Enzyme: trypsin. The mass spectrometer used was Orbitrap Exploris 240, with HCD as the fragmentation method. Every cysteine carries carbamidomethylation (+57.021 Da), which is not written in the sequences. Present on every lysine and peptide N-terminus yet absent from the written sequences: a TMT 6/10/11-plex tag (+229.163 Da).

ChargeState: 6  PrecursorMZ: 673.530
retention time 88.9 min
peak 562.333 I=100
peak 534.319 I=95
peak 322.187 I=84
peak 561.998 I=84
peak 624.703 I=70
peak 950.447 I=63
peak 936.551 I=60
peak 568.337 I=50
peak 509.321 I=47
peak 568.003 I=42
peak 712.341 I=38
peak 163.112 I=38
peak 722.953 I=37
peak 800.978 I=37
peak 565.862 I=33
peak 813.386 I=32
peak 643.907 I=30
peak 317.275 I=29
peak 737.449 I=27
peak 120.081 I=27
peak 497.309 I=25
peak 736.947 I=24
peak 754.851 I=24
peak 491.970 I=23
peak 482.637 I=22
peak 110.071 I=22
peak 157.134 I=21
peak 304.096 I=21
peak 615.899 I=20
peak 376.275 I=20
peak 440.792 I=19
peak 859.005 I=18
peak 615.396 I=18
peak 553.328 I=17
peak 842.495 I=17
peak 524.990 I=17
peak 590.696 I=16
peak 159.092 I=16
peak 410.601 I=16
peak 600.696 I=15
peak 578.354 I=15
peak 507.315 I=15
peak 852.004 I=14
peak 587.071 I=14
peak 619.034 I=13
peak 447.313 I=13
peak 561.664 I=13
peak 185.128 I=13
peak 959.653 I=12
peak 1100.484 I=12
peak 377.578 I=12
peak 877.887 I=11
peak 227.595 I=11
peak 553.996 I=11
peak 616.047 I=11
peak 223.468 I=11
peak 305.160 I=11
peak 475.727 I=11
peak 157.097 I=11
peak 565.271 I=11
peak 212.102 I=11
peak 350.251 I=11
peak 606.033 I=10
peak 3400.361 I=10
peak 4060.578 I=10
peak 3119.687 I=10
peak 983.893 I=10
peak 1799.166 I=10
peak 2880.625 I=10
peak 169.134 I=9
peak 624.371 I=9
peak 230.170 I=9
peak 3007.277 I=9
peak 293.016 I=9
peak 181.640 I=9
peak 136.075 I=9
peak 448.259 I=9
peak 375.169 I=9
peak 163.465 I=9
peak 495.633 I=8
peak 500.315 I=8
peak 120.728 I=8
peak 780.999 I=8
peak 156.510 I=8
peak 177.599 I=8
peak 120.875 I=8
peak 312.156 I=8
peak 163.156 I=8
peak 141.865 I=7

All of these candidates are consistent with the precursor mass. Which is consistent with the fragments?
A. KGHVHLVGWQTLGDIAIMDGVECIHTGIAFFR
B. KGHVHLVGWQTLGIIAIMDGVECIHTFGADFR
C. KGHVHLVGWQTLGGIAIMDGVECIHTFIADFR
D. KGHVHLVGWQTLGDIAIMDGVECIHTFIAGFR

It is B, KGHVHLVGWQTLGIIAIMDGVECIHTFGADFR. Matched ions (b and y): 14 for A, 21 for B, 14 for C and 14 for D.

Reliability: near certain
Peak assignments: 110.071 = Imm-H, 120.081 = Imm-F, 157.097 = VG internal, 157.134 = IA-CO internal, 159.092 = Imm-W, 185.128 = IA internal, 230.170 = intact tag, 304.096 = MDG internal, 305.160 = y2-NH3, 322.187 = y2, 377.578 = b6^3+, 410.601 = b7^3+, 440.792 = b4^2+, 475.727 = y8^2+, 500.315 = b5-H2O^2+, 509.321 = b5^2+, 534.319 = b10^3+, 565.271 = y5, 565.862 = b6^2+, 568.003 = b11^3+, 568.337 = b11^3+ isotope, 615.396 = b7^2+, 615.899 = b7^2+ isotope, 624.703 = b13^3+, 643.907 = b8^2+, 712.341 = y6, 736.947 = b9^2+, 737.449 = b9^2+ isotope, 754.851 = y13^2+, 800.978 = b10^2+, 813.386 = y7, 842.495 = b11-H2O^2+, 877.887 = y15^2+, 936.551 = b13^2+, 950.447 = y8